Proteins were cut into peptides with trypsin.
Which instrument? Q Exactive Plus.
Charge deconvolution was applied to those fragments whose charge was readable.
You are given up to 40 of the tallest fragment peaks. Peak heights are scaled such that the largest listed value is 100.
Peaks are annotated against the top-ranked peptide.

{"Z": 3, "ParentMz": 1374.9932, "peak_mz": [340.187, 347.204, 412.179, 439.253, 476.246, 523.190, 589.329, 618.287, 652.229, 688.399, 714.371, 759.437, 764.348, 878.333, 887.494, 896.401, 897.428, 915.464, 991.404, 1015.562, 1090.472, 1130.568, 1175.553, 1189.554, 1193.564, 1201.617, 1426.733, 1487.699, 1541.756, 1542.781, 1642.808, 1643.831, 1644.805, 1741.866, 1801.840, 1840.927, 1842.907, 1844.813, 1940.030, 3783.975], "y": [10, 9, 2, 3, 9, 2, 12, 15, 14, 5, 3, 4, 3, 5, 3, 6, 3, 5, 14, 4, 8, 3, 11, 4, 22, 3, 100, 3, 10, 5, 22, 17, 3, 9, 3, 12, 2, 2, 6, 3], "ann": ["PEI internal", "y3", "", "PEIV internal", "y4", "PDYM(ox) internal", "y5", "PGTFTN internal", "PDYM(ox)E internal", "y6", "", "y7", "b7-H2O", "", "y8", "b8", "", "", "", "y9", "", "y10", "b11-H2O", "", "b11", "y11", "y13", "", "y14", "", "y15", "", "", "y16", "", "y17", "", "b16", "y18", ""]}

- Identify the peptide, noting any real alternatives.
  * FMPGTFTNPSLPDYM(ox)EPEIVVVTDPQADQQAVIEATR	almost certain, 99%

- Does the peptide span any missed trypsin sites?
  Zero.

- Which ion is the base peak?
  The ion y13 accounts for m/z 1426.733: the last 13 residues (PQADQQAVIEATR), charge 1+.

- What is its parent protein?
  Small ribosomal subunit protein uS2 (rps2p, A0A060HFP8), residues 129 to 165.